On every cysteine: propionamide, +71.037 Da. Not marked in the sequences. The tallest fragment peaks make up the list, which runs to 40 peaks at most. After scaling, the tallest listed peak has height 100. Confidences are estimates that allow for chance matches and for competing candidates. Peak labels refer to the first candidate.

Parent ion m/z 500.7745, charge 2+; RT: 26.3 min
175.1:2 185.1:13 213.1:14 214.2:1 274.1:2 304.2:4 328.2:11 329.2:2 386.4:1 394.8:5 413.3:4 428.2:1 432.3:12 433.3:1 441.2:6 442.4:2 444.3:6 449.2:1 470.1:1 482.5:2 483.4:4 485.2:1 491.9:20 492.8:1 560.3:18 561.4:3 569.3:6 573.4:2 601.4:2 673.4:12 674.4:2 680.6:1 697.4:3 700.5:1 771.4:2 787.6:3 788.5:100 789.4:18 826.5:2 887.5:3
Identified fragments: 304.2: y2 | 432.3: y3 | 560.3: y4 | 673.4: y5 | 788.5: y6 | 394.8: y6 2+ | 887.5: y7 | 444.3: y7 2+ | 213.1: b2 | 328.2: b3 | 441.2: b4 | 569.3: b5 | 697.4: b6 | 826.5: b7 | 771.4: y6-NH3 | 185.1: a2 | 413.3: a4 | 491.9: p-H2O 2+ | 433.3: y3 13C | 442.4: b4 13C | 561.4: y4 13C | 674.4: y5 13C | 789.4: y6 13C
Top candidate: LVDLQQER
Certainty: very strong
Elemental formula: C42H73N13O15 | Matched intensity: 90% | Cleavages seen: 7 of 7 | Neutral mass: 999.534 Da | Residues whose order the peaks leave open: none

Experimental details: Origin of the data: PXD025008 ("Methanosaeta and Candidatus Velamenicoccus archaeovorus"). The sample: run type: fraction series; organism: Methanosaeta and Candidatus Velamenicoccus archaeovorus (enrichment culture); material: cells; medium: methanogenic medium with limonene as carbon source; extract: 10 000 S pellet (10kS cells); fraction: gel slice 02. The digestion used trypsin. How were the spectra acquired? On LTQ Orbitrap Velos, using CID. Fragment m/z values are accurate only to about 0.5.